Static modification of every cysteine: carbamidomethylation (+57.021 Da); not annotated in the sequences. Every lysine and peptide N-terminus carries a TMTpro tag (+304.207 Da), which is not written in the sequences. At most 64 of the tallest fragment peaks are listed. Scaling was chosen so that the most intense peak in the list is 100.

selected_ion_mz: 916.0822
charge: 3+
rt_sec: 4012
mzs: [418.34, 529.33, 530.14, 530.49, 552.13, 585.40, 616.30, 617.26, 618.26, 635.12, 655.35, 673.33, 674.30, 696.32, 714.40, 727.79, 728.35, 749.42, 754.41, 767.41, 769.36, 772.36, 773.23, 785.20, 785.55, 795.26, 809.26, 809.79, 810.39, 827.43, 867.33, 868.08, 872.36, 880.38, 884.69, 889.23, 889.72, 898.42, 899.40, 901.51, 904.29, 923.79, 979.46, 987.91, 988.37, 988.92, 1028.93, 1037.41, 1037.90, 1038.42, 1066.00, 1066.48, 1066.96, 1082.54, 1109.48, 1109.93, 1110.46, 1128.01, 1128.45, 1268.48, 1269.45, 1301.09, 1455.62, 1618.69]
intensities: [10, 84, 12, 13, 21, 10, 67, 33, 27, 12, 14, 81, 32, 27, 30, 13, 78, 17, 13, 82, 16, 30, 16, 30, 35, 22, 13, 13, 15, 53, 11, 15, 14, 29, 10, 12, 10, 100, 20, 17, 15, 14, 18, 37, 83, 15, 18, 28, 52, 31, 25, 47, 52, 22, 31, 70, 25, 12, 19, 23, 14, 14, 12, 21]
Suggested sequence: LDESDAM[Oxidation]GEGEYDLEVGSPGAER - 90%
Modifications: oxidation on M7; Chemical formula: C107[13C]7H177N27[15N]2O47S; Calculated monoisotopic mass: 2745.2248 Da; Precursor error: -0.0 ppm; Explained intensity: 41%; Backbone bonds with an ion: 12 of 22; Protein: Ribosome maturation factor RimP (rimP, A0A291QH75); Location: 64-86
Peak annotations: [(529.33, "y5"), (988.37, "b15 2+"), (673.33, "y7"), (1109.93, "b18 2+"), (616.30, "y6"), (1037.90, "b16 2+"), (617.26, "y6 isotope"), (674.30, "y7 isotope"), (772.36, "y8"), (1066.00, "b17 2+"), (1268.48, "b9"), (1082.54, "b7"), (901.51, "y9"), (749.42, "b4"), (773.23, "y8 isotope"), (923.79, "b14 2+"), (1269.45, "b9 isotope"), (655.35, "y7-H2O"), (809.79, "b12 2+"), (754.41, "y8-H2O"), (727.79, "b11 2+"), (530.14, "y5 isotope"), (867.33, "b13 2+"), (418.34, "b1")]

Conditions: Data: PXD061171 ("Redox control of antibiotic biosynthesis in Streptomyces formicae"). This one is from Streptomyces formicae. Proteins were proteolysed with trypsin. The instrument was Orbitrap Eclipse, and the fragmentation method was CID. Expect fragment mass errors of up to 0.5 m/z.